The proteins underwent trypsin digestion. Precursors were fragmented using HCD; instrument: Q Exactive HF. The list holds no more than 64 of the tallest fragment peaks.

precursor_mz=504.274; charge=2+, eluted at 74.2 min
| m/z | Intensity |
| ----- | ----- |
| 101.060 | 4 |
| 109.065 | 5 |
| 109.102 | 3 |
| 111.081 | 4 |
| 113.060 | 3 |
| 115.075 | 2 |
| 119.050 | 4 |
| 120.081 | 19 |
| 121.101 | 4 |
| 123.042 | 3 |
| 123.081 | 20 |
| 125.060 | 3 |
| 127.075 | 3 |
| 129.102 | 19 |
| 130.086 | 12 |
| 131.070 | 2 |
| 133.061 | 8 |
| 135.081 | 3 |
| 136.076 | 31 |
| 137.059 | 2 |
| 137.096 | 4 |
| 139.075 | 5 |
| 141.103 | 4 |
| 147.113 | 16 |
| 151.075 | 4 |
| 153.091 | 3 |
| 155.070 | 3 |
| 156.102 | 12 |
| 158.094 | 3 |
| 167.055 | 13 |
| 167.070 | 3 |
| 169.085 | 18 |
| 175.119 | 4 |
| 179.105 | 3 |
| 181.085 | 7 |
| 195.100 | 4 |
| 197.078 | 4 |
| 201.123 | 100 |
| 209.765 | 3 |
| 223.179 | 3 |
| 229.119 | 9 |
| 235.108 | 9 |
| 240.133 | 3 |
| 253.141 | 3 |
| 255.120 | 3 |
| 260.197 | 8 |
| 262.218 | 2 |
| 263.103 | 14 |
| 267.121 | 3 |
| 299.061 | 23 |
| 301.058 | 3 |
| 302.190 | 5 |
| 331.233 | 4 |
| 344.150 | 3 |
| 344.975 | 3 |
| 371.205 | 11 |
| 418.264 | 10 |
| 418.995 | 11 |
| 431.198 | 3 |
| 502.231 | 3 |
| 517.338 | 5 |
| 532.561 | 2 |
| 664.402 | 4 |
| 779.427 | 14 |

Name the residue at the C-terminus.
The residue is lysine (K).

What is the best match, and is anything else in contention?
DIDFVSALK, probability 99%

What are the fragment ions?
y1 +K	147.11
y2 +L	260.20
y3 +A	331.23
y4 +S	418.26
y5 +V	517.34
y6 +F	664.40
y7 +D	779.43
b2 +DI	229.12
b3 +D	344.15
y1-H2O	129.10
y1-NH3	130.09
a2	201.12
F immonium	120.08

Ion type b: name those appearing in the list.
b2 and b3.

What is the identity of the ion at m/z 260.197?
mz=260.197; ion=y2; description=the last 2 residues (LK), charge 1+

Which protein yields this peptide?
PH domain-containing protein (PTTT1_LOCUS25338, A0A8J9X2X6), residues 377 to 385.